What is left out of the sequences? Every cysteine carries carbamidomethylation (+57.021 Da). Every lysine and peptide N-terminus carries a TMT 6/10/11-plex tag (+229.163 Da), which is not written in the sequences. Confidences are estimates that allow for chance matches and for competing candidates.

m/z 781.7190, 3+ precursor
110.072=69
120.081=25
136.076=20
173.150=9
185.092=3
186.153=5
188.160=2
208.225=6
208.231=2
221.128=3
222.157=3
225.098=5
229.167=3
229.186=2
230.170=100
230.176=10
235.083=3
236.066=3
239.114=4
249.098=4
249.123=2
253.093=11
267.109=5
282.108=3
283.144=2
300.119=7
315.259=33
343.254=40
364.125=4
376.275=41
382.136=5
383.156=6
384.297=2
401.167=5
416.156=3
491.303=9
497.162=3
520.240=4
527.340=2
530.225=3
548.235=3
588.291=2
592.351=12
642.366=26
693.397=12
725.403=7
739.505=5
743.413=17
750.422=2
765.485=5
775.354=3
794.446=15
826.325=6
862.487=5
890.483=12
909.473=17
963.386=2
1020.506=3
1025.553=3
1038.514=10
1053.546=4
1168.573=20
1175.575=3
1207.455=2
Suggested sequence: IPSDTFYDHEDTTTDK
Confidence: confident, 99%
Competing matches: nothing close
Precursor error: +1.4 ppm
Matched intensity: 87%
Organism: Homo sapiens
Measured neutral mass: 2342.135 Da
Residues the ladder does not order: P2-S3
Labelled peaks:
mz,ion
110.072,imm(H)
120.081,imm(F)
136.076,imm(Y)
185.092,PS internal
221.128,TF-CO internal
225.098,DH-CO internal
230.170,whole tag
239.114,HE-CO internal
249.098,HE-H2O internal
249.123,TF internal
253.093,DH internal
267.109,HE internal
282.108,PSD-H2O internal
300.119,PSD internal
315.259,a1
343.254,b1
364.125,DHE-H2O internal
376.275,y1
382.136,DHE internal
401.167,PSDT internal
416.156,YDH internal
491.303,y2
497.162,DHED internal
527.340,b3
548.235,PSDTF internal
588.291,y8++
592.351,y3
642.366,b4
693.397,y4
725.403,b5-H2O
743.413,b5
775.354,b11++
794.446,y5
862.487,a6
890.483,b6
909.473,y6
1020.506,y7-H2O
1025.553,a7
1038.514,y7
1053.546,b7
1168.573,b8
1175.575,y8

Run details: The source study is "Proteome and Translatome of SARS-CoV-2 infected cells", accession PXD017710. Derived from Homo sapiens. The sample: run type: fraction series; material: cells; fraction: 2. The enzyme used for digestion was trypsin. Instrument: Q Exactive HF, HCD.